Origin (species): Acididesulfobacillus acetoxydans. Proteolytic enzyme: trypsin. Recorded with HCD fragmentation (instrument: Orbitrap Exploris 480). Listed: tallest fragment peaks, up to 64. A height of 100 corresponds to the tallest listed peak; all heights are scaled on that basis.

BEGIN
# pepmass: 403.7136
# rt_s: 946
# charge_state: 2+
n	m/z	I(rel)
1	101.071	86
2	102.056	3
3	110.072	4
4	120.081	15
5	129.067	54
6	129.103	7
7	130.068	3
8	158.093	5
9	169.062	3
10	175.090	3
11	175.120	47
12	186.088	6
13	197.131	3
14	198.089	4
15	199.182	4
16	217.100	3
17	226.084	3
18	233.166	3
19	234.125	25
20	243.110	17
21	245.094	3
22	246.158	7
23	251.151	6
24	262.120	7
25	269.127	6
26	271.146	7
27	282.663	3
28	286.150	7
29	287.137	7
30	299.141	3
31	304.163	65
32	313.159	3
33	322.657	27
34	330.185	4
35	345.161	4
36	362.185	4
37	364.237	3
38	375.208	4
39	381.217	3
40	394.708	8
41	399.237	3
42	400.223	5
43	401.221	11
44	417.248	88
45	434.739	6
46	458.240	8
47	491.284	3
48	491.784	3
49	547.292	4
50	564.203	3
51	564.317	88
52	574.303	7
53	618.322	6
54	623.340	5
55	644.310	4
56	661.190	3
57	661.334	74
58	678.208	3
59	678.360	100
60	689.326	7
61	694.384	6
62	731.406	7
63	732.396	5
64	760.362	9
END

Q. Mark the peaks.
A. 101.071: a2; 102.056: immonium E; 120.081: immonium F; 129.067: b2; 158.093: y1-NH3; 175.120: y1; 186.088: int. AN; 226.084: b3-NH3; 234.125: int. NF-CO; 243.110: b3; 262.120: int. NF; 282.663: y4^2+; 286.150: y2-H2O; 287.137: y2-NH3; 304.163: y2; 394.708: parent-H2O^2+; 399.237: y3-H2O; 400.223: y3-NH3; 417.248: y3; 547.292: y4-NH3; 564.317: y4; 661.334: y5-NH3; 678.360: y5

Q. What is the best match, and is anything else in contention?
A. GANFLER
Chance of being right: 0.99

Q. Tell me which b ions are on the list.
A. b2 and b3.

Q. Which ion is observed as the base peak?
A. Assignment for m/z 678.360: y5, i.e. the last 5 residues (NFLER), charge 1+.

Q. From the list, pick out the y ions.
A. y1, y2, y3, y4 and y5.